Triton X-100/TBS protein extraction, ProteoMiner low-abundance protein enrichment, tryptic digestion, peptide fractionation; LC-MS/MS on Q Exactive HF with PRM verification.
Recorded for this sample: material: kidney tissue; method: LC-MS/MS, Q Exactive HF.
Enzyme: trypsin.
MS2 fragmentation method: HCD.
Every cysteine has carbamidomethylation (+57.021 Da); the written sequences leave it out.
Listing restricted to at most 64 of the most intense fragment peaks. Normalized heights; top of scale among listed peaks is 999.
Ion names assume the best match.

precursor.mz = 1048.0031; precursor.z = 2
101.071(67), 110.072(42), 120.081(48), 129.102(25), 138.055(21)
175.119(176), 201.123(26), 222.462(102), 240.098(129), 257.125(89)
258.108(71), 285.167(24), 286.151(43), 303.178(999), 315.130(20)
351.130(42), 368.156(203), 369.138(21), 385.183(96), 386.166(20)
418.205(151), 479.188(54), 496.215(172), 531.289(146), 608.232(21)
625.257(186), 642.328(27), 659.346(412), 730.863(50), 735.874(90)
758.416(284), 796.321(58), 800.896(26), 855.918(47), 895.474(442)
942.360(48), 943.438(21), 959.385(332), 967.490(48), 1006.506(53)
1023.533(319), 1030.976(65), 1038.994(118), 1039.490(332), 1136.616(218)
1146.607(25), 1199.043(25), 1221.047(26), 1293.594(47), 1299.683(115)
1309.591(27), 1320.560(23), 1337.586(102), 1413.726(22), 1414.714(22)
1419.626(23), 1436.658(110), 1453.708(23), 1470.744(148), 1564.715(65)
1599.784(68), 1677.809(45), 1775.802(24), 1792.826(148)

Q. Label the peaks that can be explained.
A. 175.119 [y_1], 303.178 [y_2], 418.205 [y_3], 531.289 [y_4], 659.346 [y_5], 758.416 [y_6], 895.474 [y_7], 1023.533 [y_8], 1136.616 [y_9], 1299.683 [y_10], 1413.726 [y_11], 1470.744 [y_12], 735.874 [y_12++], 1599.784 [y_13], 240.098 [b_2], 368.156 [b_3], 496.215 [b_4], 625.257 [b_5], 796.321 [b_7], 959.385 [b_8], 1337.586 [b_11], 1436.658 [b_12], 1564.715 [b_13], 1677.809 [b_14], 1792.826 [b_15], 285.167 [y_2-H2O], 286.151 [y_2-NH3], 1006.506 [y_8-NH3], 1453.708 [y_12-NH3], 855.918 [y_14-NH3++], 351.130 [b_3-NH3], 479.188 [b_4-NH3], 608.232 [b_5-NH3], 942.360 [b_8-NH3], 1320.560 [b_11-NH3], 1419.626 [b_12-NH3], 1775.802 [b_15-NH3], 1309.591 [a_11], 1038.994 [prec-H2O++], 1039.490 [prec-NH3++], 257.125 [int(QQ)], 258.108 [int(QE)], 315.130 [int(QEG)], 385.183 [int(QQQ)], 386.166 [int(QQE)], 101.071 [immonium Q], 110.072 [immonium H]

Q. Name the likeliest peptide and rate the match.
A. (-17.03)-QQQQEGNYLQHVQLDQR (prob. 99%)

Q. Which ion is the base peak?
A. That peak, m/z 303.178, is y_2: the last 2 residues (QR), charge 1+.

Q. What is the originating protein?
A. RanBP-type and C3HC4-type zinc finger-containing protein 1 (RBCK1, Q9BYM8), residues 255 to 271.

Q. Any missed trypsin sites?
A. It has none.

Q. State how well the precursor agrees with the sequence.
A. Theoretical m/z = 1048.0012, thus error = +1.8 ppm.